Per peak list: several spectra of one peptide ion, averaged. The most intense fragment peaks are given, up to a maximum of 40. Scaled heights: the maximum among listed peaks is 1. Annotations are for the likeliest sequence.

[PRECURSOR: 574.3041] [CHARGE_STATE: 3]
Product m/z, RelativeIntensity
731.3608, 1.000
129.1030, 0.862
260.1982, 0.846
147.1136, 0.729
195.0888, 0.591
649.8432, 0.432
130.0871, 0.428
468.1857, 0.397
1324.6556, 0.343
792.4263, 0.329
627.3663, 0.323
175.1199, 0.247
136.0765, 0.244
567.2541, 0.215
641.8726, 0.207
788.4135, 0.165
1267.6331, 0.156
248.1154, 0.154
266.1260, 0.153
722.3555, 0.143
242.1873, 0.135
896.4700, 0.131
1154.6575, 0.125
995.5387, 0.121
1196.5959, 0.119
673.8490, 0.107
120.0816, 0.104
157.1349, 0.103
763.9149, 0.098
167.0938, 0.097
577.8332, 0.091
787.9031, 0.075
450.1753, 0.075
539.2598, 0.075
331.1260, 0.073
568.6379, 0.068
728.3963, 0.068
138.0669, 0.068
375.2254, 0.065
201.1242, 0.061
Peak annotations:
m/z 129.10: y1-18
m/z 130.09: y1-17
m/z 147.11: y1
m/z 167.09: a2
m/z 195.09: b2
m/z 242.19: y2-18
m/z 248.12: b3-18
m/z 260.20: y2
m/z 266.13: b3
m/z 331.13: internal GASD
m/z 375.23: y3
m/z 450.18: b5-18
m/z 468.19: b5
m/z 539.26: a6
m/z 567.25: b6
m/z 577.83: y10(2+)
m/z 627.37: y11(2+)
m/z 673.85: b13(2+)
m/z 722.36: b14-18(2+)
m/z 728.40: y13(2+)
m/z 731.36: b14(2+)
m/z 763.91: y14(2+)
m/z 787.90: b15(2+)
m/z 788.41: y7
m/z 792.43: y15(2+)
m/z 1154.66: y10
Proposed sequence: HGASDVPLRLNGEDLK - 99%
Mods: none
Formula: C73H121N23O25
Theoretical neutral mass: 1719.8904 Da
Explained intensity: 76%
Backbone bonds with an ion: 9 of 15
Order taken from the database: S4-D5, P7-R9, L10-E13

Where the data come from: Source species: Escherichia coli. Spectra were acquired by HCD fragmentation.